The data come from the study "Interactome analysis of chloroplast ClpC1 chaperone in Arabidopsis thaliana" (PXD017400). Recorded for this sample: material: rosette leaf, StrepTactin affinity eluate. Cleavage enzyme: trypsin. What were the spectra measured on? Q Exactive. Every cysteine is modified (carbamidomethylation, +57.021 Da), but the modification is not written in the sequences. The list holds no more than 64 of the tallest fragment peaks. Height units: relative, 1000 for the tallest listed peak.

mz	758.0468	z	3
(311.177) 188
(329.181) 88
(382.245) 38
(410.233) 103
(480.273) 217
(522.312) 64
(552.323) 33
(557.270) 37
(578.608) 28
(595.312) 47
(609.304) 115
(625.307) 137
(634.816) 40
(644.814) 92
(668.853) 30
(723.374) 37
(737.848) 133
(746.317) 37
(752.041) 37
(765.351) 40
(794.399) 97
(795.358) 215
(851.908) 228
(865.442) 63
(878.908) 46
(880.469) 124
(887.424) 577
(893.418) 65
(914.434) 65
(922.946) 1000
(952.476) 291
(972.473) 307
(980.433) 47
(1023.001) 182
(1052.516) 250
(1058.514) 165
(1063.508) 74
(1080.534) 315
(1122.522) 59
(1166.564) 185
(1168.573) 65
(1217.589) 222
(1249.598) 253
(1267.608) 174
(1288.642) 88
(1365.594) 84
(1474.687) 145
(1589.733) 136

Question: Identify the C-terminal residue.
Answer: The residue is lysine (K).

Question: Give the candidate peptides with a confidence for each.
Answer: GVATVAAIDADAHQSAAQDYGIK
Conf.: firm, 99%
Lower-ranked matches: none

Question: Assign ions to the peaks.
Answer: 922.95 y18^2+; 887.42 y17^2+; 1080.53 y10; 972.47 y19^2+; 952.48 y9; 851.91 y16^2+; 1217.59 y11; 480.27 y4; 795.36 y15^2+; 311.18 b4-H2O; 1023.00 y20^2+; 1058.51 y21^2+; 1474.69 y14; 1589.73 y15; 737.85 y14^2+; 609.30 y11^2+; 410.23 b5-H2O; 794.40 y7; 644.81 y12^2+; 1288.64 y12; 329.18 b4; 1063.51 b22^2+; 914.43 y18-NH3^2+; 865.44 y8; 595.31 y5; 878.91 y17-NH3^2+; 723.37 y6; 752.04 p-H2O^3+; 552.32 b7-H2O

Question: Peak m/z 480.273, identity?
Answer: Peak m/z 480.273 -> y4: the last 4 residues (YGIK), charge 1+.

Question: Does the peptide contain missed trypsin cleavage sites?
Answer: Zero missed sites.

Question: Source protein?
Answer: Protein disulfide-isomerase 2-3 (PDIL2-3, O48773), residues 79 to 101.

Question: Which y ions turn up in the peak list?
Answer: y4, y5, y6, y7, y8, y9, y10, y11, y12, y14, y15, y16, y17, y18, y19, y20 and y21.